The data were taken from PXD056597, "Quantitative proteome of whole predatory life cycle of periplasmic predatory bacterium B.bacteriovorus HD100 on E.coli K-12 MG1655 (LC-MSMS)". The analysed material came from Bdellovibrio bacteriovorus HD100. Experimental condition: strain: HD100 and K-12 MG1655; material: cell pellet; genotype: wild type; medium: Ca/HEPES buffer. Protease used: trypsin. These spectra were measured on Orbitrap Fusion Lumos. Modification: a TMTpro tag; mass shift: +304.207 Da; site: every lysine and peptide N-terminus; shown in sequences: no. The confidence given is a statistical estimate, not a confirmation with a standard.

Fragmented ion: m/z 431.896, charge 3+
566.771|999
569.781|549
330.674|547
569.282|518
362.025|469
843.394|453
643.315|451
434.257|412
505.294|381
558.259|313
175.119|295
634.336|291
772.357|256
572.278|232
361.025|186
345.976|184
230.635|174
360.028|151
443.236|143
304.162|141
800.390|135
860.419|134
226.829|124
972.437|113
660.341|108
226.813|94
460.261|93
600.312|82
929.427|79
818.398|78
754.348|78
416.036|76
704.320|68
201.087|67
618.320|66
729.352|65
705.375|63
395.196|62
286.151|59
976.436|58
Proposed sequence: EAEAERER
Confidence in the match: 0.99
Modifications: only the fixed ones | Elemental formula: C46[13C]7H89N15[15N]2O20 | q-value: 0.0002 | Protein: Band 7 protein (Bd2304, Q6MKS9) | Location: 173-180 | Observed mass: 1292.666 Da | Order taken from the database: none
Fragment annotation:
175.119,y1
304.162,y2
460.261,y3
230.635,y3++
660.341,y5
330.674,y5++
395.196,y6++
860.419,y7
434.257,b1
505.294,b2
634.336,b3
705.375,b4
286.151,y2-H2O
443.236,y3-NH3
572.278,y4-NH3
643.315,y5-NH3
772.357,y6-NH3
843.394,y7-NH3
201.087,int(AE)